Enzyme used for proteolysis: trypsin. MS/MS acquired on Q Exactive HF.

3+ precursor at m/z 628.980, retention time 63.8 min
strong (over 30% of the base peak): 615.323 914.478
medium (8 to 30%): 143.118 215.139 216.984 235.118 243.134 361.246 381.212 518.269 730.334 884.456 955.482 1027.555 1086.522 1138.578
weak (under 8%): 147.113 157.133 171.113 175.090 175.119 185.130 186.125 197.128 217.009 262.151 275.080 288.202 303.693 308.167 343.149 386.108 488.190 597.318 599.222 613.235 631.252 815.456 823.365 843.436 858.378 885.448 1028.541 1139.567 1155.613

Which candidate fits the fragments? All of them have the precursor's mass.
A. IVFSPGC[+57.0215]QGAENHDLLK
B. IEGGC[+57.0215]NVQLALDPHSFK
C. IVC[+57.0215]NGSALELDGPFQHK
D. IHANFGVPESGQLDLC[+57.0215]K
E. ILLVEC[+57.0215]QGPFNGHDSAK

B. b and y ions matched to peaks: 1 for A, 12 for B, 1 for C, 1 for D and 1 for E.

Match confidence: very strong, 99%
Fragment assignments: {"y1": 147.113, "y3": 381.212, "y4": 518.269, "y5": 615.323, "y5²⁺": 308.167, "y7": 843.436, "y8": 914.478, "y9": 1027.555, "y10": 1155.613, "b2": 243.134, "b6": 631.252, "b8": 858.378, "y5-H2O": 597.318, "b6-H2O": 613.235, "a2": 215.139, "int(LA-CO)": 157.133, "int(LA)": 185.130, "int(PH)": 235.118, "int(C[+57.0215]N)": 275.080}